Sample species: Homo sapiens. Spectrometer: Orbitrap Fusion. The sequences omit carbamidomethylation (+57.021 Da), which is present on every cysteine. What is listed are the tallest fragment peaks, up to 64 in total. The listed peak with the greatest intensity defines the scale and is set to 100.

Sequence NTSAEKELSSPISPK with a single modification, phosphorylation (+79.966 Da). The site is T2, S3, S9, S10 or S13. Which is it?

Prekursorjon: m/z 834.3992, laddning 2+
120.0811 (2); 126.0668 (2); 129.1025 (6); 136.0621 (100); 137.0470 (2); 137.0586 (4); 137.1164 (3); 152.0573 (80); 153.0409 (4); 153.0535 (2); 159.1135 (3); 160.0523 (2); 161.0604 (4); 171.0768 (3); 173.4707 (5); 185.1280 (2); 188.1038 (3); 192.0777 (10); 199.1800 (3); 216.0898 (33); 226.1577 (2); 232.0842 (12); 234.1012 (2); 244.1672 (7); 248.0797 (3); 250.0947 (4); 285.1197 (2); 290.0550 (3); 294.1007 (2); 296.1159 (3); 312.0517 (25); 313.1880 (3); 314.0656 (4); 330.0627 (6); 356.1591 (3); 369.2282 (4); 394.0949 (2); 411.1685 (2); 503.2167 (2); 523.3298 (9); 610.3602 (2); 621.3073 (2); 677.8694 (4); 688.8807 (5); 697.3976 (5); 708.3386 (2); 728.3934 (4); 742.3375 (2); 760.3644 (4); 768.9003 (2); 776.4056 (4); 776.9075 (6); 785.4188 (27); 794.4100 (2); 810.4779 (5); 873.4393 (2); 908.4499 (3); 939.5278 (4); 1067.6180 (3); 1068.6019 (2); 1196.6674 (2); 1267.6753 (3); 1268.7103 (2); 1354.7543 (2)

The answer is S13, corresponding to NTSAEKELSSPIS[Phospho]PK. Evidence: y3 at 411.1685 and y5 at 621.3073. Fits S13. Does not fit S10. y3 at 411.1685, y5 at 621.3073 and y6 at 708.3386 can be explained by S13 but not by S9. Compatible with y6 at 708.3386, b7 at 760.3644 and y8 at 908.4499: S13. Not compatible: S3.

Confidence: 0.99
Assigned peaks: 244.1672: y2, 411.1685: y3, 621.3073: y5, 708.3386: y6, 908.4499: y8, 503.2167: b5, 760.3644: b7, 873.4393: b8, 129.1025: y1-H2O, 226.1577: y2-H2O, 313.1880: y3-H3PO4, 523.3298: y5-H3PO4, 610.3602: y6-H3PO4, 697.3976: y7-H3PO4, 810.4779: y8-H3PO4, 939.5278: y9-H3PO4, 1067.6180: y10-H3PO4, 1196.6674: y11-H3PO4, 1354.7543: y13-H3PO4, 677.8694: y13-H3PO4 2+, 728.3934: y14-H3PO4 2+, 285.1197: b3-H2O, 356.1591: b4-H2O, 742.3375: b7-H2O, 188.1038: a2, 785.4188: p-H3PO4 2+